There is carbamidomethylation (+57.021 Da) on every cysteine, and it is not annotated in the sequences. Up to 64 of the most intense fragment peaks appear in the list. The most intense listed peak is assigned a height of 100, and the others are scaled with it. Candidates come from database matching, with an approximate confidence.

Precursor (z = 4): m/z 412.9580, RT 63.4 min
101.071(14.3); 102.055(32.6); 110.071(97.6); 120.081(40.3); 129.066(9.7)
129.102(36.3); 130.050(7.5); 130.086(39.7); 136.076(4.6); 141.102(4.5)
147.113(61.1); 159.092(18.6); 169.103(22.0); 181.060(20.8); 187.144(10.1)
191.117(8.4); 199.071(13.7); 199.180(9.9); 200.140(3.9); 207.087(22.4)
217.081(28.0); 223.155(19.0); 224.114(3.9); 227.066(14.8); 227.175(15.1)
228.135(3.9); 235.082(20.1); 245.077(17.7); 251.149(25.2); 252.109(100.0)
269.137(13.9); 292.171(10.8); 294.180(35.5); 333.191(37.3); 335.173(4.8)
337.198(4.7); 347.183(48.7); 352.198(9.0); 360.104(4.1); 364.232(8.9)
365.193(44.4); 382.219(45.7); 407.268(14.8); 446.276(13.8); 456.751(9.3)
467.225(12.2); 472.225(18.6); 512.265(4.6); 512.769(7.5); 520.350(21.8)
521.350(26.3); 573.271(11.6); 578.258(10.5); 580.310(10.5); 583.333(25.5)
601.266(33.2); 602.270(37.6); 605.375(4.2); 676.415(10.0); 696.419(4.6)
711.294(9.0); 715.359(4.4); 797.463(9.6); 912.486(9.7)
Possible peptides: {"HNIQDEDTIHIWK": "99%"}
Formula: C73H109N21O23
Calculated monoisotopic mass: 1647.8005 Da
Precursor error: +1.4 ppm
Protein: Plexin-B2 (PLXNB2, O15031)
Residues: 1668-1680
Organism: Homo sapiens
Stretches of unproven order: H1-N2, Q4-E6
Peak assignments: 147.113: y1; 333.191: y2; 446.276: y3; 583.333: y4; 292.171: y4^2; 696.419: y5; 797.463: y6; 912.486: y7; 456.751: y7^2; 252.109: b2; 365.193: b3; 602.270: b10^2; 129.102: y1-H2O; 130.086: y1-NH3; 512.265: y8-H2O^2; 235.082: b2-NH3; 347.183: b3-H2O; 224.114: a2; 337.198: a3; 199.071: internal DT-H2O; 200.140: internal NI-CO; 217.081: internal DT; 223.155: internal IH-CO; 227.066: internal DE-H2O; 228.135: internal NI; 245.077: internal DE; 251.149: internal IH; 352.198: internal TIH; 360.104: internal DED; 364.232: internal IHI; 467.225: internal DTIH; 101.071: imm Q; 102.055: imm E; 110.071: imm H; 159.092: imm W

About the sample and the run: The sample comes from Homo sapiens. Recorded for this sample: method: Q Exactive, LC-MS/MS. Protease for the digest: trypsin. Acquired with HCD fragmentation.